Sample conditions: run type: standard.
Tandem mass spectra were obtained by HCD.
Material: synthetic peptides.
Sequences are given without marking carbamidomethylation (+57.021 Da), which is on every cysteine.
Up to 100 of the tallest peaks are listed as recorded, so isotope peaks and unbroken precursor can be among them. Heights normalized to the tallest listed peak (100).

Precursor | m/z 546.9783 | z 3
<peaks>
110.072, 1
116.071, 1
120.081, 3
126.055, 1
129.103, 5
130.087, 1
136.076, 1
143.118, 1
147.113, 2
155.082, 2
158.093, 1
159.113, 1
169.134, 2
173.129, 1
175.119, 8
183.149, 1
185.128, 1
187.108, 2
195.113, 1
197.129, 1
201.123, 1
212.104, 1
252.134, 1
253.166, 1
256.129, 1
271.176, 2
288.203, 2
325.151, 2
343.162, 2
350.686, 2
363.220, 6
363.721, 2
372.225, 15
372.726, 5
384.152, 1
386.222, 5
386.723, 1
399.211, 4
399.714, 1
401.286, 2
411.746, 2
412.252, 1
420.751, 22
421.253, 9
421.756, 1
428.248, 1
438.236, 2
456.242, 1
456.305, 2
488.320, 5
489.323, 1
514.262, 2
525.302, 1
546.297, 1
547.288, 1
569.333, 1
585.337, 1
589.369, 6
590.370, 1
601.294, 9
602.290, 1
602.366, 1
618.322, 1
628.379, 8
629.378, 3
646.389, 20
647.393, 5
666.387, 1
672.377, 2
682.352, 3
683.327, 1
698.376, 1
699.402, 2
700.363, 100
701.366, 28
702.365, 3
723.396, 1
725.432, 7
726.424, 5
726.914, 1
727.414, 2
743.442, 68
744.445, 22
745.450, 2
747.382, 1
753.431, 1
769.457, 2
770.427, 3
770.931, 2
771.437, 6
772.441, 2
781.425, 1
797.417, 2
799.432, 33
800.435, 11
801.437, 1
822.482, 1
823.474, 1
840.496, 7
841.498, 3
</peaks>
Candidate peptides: {"VSLREDVPPGTSILR": "99%"}
Modifications: none
Chemical formula: C71H123N21O23
Calculated monoisotopic mass: 1637.9101 Da
Intensity explained: 86%
Precursor neutral mass: 1637.913 Da
Order taken from the database: L3-E5
Identified fragments: 155.082 [int PG], 158.093 [y1-NH3], 159.113 [a2], 169.134 [int VP-CO], 173.129 [int SL-CO], 175.119 [y1], 187.108 [b2], 195.113 [int PP], 197.129 [int VP], 201.123 [int SL], 252.134 [int PPG], 256.129 [int PGT], 271.176 [y2-NH3], 288.203 [y2], 343.162 [int PGTS], 350.686 [b6++], 363.220 [y7-H2O++], 363.721 [y7-H2O++ isotope], 372.225 [y7++], 372.726 [y7++ isotope], 401.286 [y3], 411.746 [y8-H2O++], 420.751 [y8++], 421.253 [y8++ isotope], 421.756 [y8++ 2nd isotope], 456.242 [int PGTSI], 488.320 [y4], 489.323 [y4 isotope], 514.262 [int LRED], 569.333 [int PGTSIL], 585.337 [b5], 589.369 [y5], 590.370 [y5 isotope], 628.379 [y6-H2O], 629.378 [y6-H2O isotope], 646.389 [y6], 647.393 [y6 isotope], 682.352 [b6-H2O], 700.363 [b6], 701.366 [b6 isotope], 702.365 [b6 2nd isotope], 725.432 [y7-H2O], 726.914 [y13++], 743.442 [y7], 744.445 [y7 isotope], 745.450 [y7 2nd isotope], 770.427 [y14++], 770.931 [y14++ isotope], 771.437 [a7], 772.441 [a7 isotope], 781.425 [b7-H2O], 799.432 [b7], 800.435 [b7 isotope], 801.437 [b7 2nd isotope], 822.482 [y8-H2O], 823.474 [y8-NH3], 840.496 [y8], 841.498 [y8 isotope]